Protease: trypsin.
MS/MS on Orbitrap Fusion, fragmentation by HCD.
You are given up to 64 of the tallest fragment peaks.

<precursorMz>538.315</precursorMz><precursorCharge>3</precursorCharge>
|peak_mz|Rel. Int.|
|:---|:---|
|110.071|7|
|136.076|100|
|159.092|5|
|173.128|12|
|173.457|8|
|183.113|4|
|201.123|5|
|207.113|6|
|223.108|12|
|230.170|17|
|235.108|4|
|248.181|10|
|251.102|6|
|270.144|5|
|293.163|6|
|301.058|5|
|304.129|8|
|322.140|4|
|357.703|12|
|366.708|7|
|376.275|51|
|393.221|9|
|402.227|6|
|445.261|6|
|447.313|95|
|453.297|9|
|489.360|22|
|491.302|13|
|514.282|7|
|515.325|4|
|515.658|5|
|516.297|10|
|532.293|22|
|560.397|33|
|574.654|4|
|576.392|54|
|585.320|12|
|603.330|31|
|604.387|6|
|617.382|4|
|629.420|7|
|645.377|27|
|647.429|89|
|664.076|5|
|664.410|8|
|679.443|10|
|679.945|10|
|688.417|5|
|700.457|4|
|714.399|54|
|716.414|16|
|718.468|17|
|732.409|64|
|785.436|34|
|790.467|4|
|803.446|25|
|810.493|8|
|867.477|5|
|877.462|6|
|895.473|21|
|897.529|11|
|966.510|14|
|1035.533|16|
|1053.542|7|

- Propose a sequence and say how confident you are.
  {"[TMT6plex]-SQSLSYASLK[TMT6plex]A": 0.99}

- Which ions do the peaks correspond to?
  136.076: imm. Y, 173.128: int(SL-28), 183.113: int(SL-18), 201.123: int(SL), 207.113: int(YA-28), 223.108: int(SY-28), 230.170: tag ion, 235.108: int(YA), 251.102: int(SY), 304.129: int(SYA-18), 322.140: int(SYA), 445.261: b2, 447.313: y2, 514.282: b3-18, 532.293: b3, 560.397: y3, 617.382: a4, 629.420: y4-18, 645.377: b4, 647.429: y4, 700.457: y5-18, 714.399: b5-18, 718.468: y5, 732.409: b5, 867.477: a6, 877.462: b6-18, 895.473: b6, 966.510: b7, 1035.533: b8-18, 1053.542: b8

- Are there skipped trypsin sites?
  missed=1; after K10.

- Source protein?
  A-kinase anchor protein 4 (AKAP4, Q5JQC9), residues 443 to 453.

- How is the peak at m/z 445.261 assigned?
  What appears at m/z 445.261 is b2, namely the first 2 residues (SQ), charge 1+.

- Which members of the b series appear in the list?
  b2, b3, b4, b5, b6, b7 and b8.